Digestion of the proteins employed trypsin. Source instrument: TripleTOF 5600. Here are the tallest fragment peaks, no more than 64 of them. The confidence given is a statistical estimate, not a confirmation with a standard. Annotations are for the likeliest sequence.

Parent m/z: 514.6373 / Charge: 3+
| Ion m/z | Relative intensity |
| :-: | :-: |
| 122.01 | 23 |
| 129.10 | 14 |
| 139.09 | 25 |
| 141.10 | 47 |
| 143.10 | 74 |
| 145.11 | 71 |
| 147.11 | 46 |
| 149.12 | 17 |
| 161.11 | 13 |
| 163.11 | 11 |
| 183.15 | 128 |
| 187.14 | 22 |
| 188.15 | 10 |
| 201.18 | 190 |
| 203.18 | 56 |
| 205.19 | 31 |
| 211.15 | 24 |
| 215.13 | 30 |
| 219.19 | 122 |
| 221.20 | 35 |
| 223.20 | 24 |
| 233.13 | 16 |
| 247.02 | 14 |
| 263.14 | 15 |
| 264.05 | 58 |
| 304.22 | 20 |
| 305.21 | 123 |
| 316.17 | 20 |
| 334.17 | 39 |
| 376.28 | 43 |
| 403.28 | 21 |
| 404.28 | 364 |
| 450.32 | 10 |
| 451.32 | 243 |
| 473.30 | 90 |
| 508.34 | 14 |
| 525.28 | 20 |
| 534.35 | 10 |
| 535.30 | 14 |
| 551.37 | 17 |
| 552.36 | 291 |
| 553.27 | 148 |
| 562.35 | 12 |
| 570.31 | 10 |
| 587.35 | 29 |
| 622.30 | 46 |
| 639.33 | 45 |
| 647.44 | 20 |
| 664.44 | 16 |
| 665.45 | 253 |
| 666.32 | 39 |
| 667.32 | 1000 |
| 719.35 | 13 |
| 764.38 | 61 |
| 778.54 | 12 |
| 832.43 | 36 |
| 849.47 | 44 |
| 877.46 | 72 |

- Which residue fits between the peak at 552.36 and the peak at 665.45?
  Measured gap 113.09 versus residue mass 113.08: a match to leucine or isoleucine (L/I).

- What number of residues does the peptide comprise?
  Number of residues: 8.

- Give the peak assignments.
  451.32 -> y1 +K(itraq8), 552.36 -> y2 +T, 665.45 -> y3 +I, 778.54 -> y4 +I, 404.28 -> b1 +(itraq8)-V, 553.27 -> b2 +C(mmts), 667.32 -> b3 +N, 764.38 -> b4 +P, 877.46 -> b5 +I, 534.35 -> y2-H2O, 647.44 -> y3-H2O, 376.28 -> a1, 525.28 -> a2, 639.33 -> a3, 849.47 -> a5, 183.15 -> int. PI-CO, 211.15 -> int. PI, 264.05 -> int. C(mmts)N, 305.21 -> intact tag

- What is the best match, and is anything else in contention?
  (itraq8)-VC(mmts)NPIITK(itraq8)
Chance of being right: 0.99

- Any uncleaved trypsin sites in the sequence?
  None.

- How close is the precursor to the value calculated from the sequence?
  The error is -1.9 ppm relative to the theoretical m/z of 514.6383.

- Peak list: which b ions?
  b1, b2, b3, b4 and b5.